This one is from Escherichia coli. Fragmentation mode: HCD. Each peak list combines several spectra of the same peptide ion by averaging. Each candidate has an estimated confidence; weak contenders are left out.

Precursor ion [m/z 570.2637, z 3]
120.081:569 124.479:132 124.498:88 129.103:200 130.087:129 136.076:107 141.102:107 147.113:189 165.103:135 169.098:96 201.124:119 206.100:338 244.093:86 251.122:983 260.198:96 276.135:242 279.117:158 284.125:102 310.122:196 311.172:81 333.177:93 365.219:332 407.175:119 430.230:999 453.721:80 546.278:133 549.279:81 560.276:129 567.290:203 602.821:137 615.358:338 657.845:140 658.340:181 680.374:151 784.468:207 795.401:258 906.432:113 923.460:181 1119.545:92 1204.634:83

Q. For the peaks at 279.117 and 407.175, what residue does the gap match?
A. Difference 128.058, in line with glutamine (Q) (residue mass 128.059).

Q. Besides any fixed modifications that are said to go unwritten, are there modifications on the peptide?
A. Yes, it carries phosphorylation on S5.

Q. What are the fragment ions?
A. y1 +K at 147.11, y3 +GE at 333.18, y4 +P at 430.23, y5 +H at 567.29, y6 +I at 680.37, y7 +D at 795.40, y8 +Q at 923.46, b2 +MF at 279.12, b3 +Q at 407.18, y1-H2O at 129.10, y1-NH3 at 130.09, y5-H2O at 549.28, y8-NH3 at 906.43, y8-NH3 2+ at 453.72, y10-H3PO4 2+ at 546.28, y11-H3PO4 at 1204.63, y11-H3PO4 2+ at 602.82, a2 at 251.12, internal-QD at 244.09, internal-FQ at 276.14, internal-PGE at 284.13, immonium F at 120.08

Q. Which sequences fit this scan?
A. MFQLS[Phospho]VQDIHPGEK
Certainty: 99%

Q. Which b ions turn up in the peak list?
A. b2 and b3.